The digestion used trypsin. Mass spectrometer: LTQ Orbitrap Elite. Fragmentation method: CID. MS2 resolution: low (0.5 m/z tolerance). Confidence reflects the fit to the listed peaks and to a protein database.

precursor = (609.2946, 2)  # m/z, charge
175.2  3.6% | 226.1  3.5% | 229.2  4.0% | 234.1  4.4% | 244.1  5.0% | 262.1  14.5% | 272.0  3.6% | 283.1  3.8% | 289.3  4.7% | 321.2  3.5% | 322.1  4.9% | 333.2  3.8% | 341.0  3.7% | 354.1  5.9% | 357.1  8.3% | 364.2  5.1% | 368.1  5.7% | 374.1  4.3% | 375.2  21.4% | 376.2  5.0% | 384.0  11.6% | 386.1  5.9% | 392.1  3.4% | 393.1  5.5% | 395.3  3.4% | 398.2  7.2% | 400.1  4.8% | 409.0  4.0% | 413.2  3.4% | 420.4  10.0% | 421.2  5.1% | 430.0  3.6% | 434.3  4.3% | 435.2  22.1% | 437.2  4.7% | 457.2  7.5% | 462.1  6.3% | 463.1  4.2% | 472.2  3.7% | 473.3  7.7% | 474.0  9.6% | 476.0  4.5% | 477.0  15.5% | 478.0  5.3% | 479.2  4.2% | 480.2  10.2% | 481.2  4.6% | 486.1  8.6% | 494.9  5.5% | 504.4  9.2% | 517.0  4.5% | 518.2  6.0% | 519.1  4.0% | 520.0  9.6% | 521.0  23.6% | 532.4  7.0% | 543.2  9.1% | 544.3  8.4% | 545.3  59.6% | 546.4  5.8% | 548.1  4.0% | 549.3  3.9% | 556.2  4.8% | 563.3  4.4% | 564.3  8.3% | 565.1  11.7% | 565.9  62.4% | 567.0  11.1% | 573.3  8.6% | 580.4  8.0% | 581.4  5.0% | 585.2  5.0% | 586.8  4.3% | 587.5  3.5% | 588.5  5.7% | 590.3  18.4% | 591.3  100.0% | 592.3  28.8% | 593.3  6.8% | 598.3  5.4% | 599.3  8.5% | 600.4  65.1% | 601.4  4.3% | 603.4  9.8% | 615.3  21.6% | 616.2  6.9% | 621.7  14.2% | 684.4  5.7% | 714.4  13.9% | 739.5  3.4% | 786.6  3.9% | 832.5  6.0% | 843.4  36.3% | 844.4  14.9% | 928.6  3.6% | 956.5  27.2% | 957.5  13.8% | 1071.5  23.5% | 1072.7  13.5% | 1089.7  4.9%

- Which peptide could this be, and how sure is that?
  - GGRDNDVELDK 99%

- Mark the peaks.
  y2: 262.1
b4-18: 368.1
y3: 375.2
y3 isotope: 376.2
y4: 504.4
b6-17: 598.3
prec-18^2: 600.4
y5: 603.4
b6: 615.3
b6 isotope: 616.2
b7: 714.4
y7: 832.5
b8: 843.4
b8 isotope: 844.4
a9: 928.6
b9: 956.5
b9 isotope: 957.5
b10: 1071.5
b10 isotope: 1072.7

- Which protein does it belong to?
  ATP-dependent Clp protease ATP-binding subunit ClpX (clpX, A0A1E7YN30), residues 105 to 115.

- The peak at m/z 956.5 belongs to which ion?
  The signal at m/z 956.5 corresponds to b9, namely the first 9 residues (GGRDNDVEL), charge 1+.

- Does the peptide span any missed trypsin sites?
  The missed-cleavage count is 1, with no cut after R3.

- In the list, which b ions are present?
  b6, b7, b8, b9 and b10.